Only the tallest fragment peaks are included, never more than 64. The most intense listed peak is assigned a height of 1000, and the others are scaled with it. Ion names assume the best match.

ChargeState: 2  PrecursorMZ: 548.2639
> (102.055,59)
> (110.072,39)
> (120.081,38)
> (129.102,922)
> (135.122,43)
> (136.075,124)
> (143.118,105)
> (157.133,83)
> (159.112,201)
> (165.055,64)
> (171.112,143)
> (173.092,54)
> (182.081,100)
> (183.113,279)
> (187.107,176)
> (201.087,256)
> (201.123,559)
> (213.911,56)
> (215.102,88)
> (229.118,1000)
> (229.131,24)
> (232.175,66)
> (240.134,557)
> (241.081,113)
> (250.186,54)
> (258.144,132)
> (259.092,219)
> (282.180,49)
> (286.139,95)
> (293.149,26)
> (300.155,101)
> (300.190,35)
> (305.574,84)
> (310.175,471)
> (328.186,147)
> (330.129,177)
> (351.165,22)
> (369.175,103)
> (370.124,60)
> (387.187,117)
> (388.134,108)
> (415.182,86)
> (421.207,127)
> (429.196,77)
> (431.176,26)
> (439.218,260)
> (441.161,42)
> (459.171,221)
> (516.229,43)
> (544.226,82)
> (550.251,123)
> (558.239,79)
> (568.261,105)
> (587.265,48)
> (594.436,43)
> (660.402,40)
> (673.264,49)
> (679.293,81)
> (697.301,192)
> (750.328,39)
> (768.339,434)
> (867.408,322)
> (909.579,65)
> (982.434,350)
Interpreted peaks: 229.12 = b2, 201.12 = a2, 240.13 = int. EK-H2O, 310.18 = y2, 768.34 = y6, 982.43 = y8, 867.41 = y7, 439.22 = y3, 201.09 = int. AE, 459.17 = int. AEEE, 259.09 = int. EE, 697.30 = y5, 330.13 = int. AEE, 187.11 = int. DV-CO, 328.19 = b3, 171.11 = int. VA, 258.14 = int. EK, 421.21 = y3-H2O, 136.08 = immonium Y, 550.25 = y4-H2O, 387.19 = int. EEK, 241.08 = int. EE-H2O, 388.13 = int. EEE, 143.12 = int. VA-CO, 568.26 = y4, 369.18 = int. EEK-H2O, 300.16 = int. VAE, 182.08 = y1, 286.14 = int. DVA, 215.10 = int. DV, 415.18 = int. DVAE, 679.29 = y5-H2O, 429.20 = int. VAEE, 370.12 = int. EEE-H2O, 102.06 = immonium E, 173.09 = int. AE-CO, 516.23 = int. EEEK, 750.33 = y6-H2O, 300.19 = a3, 293.15 = y2-NH3
Putative peptide: IDVAEEEKY
Match confidence: 99%
Elemental formula: C48H74N10O19 | Calculated mass: 1094.5132 Da | Error: +0.1 ppm | Explained intensity: 75% | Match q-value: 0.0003 | From protein: Troponin I, fast skeletal muscle (Tnni2, P13412) | Location: 72-80 | Taxon: Mus musculus | Observed mass: 1094.513 Da | Residues whose order the peaks leave open: none

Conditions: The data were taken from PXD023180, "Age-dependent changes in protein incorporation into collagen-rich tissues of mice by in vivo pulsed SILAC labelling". The biological material was derived from Mus musculus. Recorded for this sample: treatment: pulsed SILAC heavy lysine diet. Enzyme used for proteolysis: trypsin. Precursors were fragmented using HCD.